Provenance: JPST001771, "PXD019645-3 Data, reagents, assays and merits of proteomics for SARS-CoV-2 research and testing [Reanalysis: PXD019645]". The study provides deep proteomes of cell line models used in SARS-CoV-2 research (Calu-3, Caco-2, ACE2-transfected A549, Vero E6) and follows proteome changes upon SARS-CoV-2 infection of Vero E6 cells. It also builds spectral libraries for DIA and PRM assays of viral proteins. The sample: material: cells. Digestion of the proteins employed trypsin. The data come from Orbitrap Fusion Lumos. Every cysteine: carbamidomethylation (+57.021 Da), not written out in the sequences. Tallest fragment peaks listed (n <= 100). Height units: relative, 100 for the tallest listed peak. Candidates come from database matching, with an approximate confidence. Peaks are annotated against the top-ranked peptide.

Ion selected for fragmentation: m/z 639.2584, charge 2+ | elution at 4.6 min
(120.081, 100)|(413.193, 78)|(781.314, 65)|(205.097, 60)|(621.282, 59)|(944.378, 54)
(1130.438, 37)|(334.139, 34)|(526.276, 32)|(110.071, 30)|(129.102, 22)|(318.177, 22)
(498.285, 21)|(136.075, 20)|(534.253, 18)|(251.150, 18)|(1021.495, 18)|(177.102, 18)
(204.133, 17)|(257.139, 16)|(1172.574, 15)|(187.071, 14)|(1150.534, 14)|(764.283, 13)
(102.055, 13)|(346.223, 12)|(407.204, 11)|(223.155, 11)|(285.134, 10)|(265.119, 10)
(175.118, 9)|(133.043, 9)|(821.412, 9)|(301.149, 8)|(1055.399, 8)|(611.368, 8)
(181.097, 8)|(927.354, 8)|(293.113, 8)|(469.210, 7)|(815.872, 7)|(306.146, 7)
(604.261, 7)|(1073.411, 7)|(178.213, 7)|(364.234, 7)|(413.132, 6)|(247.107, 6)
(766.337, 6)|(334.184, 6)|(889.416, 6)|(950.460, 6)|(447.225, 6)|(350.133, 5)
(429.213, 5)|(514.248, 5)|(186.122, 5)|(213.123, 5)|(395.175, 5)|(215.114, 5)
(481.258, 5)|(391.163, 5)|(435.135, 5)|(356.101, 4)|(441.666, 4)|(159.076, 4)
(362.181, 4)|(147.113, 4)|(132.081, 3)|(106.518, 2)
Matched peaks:
ion	m/z
F immonium	120.081
y7	781.314
b2	205.097
y6	621.282
y8	944.378
y10	1130.438
b3	334.139
y1-H2O	129.102
y3	318.177
Y immonium	136.075
y5	534.253
a2	177.102
y2	204.133
int(GE)	187.071
y7-NH3	764.283
E immonium	102.055
int(EY-CO)	265.119
C(cam) immonium	133.043
y3-NH3	301.149
y9-H2O	1055.399
y8-NH3	927.354
int(EY)	293.113
a3	306.146
y6-NH3	604.261
y9	1073.411
y4	447.225
int(GEY)	350.133
y4-H2O	429.213
y2-H2O	186.122
y7(2+)	391.163
int(GE-CO)	159.076
y1	147.113
Sequence: FGEYCSSENGK
How sure: 99%
Modified residues: only the fixed ones | Formula: C53H76N14O21S | Precursor error: -0.6 ppm | Explained intensity: 61% | Bonds covered: 10 of 10 | Order taken from the database: none